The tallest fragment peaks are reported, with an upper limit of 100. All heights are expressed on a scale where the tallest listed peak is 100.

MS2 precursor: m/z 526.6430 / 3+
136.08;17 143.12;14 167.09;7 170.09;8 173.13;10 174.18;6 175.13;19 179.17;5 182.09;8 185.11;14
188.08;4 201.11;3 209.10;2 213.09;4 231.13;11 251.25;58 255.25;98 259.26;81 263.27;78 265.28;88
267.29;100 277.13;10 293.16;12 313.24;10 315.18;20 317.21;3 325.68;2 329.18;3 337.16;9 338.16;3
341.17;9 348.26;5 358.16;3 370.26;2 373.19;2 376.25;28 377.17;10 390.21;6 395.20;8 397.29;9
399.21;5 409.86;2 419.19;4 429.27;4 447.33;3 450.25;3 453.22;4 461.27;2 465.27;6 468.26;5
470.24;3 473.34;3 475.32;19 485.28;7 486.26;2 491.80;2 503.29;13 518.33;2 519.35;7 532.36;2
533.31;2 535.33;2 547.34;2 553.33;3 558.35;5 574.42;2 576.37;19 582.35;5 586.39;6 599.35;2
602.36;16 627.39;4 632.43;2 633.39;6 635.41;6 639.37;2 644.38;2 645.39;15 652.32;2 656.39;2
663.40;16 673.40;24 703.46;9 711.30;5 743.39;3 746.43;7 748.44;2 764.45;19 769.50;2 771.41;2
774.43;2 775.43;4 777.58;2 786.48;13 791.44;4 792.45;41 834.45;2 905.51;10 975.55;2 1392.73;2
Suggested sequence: [TMTpro]-AVTSEIAVLQSR (99%)
Modifications: a TMTpro tag on the N-terminus
Formula: C62[13C]7H121N17[15N]2O22
Precursor mass error: -2.4 ppm
Share of listed intensity explained: 22%
Bonds covered: 9 of 11
Protein: Dolichyl-diphosphooligosaccharide--protein glycosyltransferase subunit 1 (Rpn1, G3HID0)
Location: 527-538
Order not shown by the fragments: Q10-R12
Peak identities: internal LQS at 329.18, a1 at 348.26, b1 at 376.25, y3 at 390.21, a2 at 447.33, b2 at 475.32, y4-H2O at 485.28, y4-NH3 at 486.26, y4 at 503.29, b3 at 576.37, y5 at 602.36, b4-H2O at 645.39, b4 at 663.40, y6 at 673.40, a5 at 764.45, b5-H2O at 774.43, y7 at 786.48, b5 at 792.45, b6 at 905.51

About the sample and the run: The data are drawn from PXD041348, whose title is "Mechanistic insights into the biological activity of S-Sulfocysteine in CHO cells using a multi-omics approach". This sample is of Cricetulus griseus origin. Conditions of this sample: run type: fraction series; strain: CHO-K1 GS; material: cells; extract: tryptic peptides, high pH reversed-phase fraction; fraction: fraction 3. The digest was prepared with trypsin. Note that the instrument was timsTOF Pro.